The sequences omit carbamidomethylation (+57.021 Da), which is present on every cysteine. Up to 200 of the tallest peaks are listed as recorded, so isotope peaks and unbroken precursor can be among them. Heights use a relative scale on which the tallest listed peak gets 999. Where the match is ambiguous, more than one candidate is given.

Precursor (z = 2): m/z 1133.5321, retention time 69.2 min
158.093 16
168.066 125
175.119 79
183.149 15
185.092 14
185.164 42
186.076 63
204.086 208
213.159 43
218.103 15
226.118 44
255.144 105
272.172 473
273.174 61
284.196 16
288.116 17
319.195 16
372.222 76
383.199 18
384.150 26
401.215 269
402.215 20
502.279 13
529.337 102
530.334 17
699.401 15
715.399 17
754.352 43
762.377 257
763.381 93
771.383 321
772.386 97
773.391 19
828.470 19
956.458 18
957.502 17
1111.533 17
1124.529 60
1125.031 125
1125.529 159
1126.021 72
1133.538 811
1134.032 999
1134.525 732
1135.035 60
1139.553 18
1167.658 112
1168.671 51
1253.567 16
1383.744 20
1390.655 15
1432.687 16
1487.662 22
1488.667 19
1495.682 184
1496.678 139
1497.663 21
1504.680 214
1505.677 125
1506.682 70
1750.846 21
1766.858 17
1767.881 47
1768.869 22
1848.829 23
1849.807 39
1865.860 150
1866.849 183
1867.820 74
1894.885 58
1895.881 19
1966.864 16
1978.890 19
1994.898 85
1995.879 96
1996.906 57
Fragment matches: 175.119 = y1+; 272.172 = y2+; 401.215 = y3+; 762.377 = y6+; 1139.553 = y9+; 1253.567 = y10+; 1495.682 = y13+; 1978.890 = y18+; 502.279 = b4+; 771.383 = b7+; 956.458 = b9+; 1504.680 = b14+; 1750.846 = b16+; 1865.860 = b17+; 1994.898 = b18+; 158.093 = y1-NH3+; 255.144 = y2-NH3+; 383.199 = y3-H2O+; 754.352 = b7-NH3+; 1487.662 = b14-NH3+; 1848.829 = b17-NH3+; 1124.529 = parent-H2O++; 1125.031 = parent-NH3++; 1133.538 = parent++; 273.174 = y2+ 13C; 402.215 = y3+ 13C; 763.381 = y6+ 13C; 772.386 = b7+ 13C; 773.391 = b7+ 13C2; 1125.529 = parent-NH3++ 13C; 1134.032 = parent++ 13C; 1134.525 = parent++ 13C2; 1135.035 = parent++ 13C3; 1488.667 = b14-NH3+ 13C; 1496.678 = y13+ 13C; 1505.677 = b14+ 13C; 1506.682 = b14+ 13C2; 1866.849 = b17+ 13C
Top hit: RMTLGPDANGNYVDVFDEPR
Probability correct: 0.99
Modifications: none; Formula: C97H148N28O33S; Calculated mass: 2265.0484 Da; Precursor mass error: +0.5 ppm; Bonds covered: 11 of 19; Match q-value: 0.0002; Source protein: Aminopeptidase (DPMN_193970, A0A9D3Y1E4); Position in protein: 293-312; Order not shown by the fragments: R1-M2, T3-L4, G5-D7, A8-N9, Y12-D14, V15-F16

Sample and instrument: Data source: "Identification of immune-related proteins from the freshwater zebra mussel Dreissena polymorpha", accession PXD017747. Species sampled: Dreissena polymorpha. Enzymatic digestion was performed using trypsin. The mass spectrometer used for acquisition was Q Exactive HF.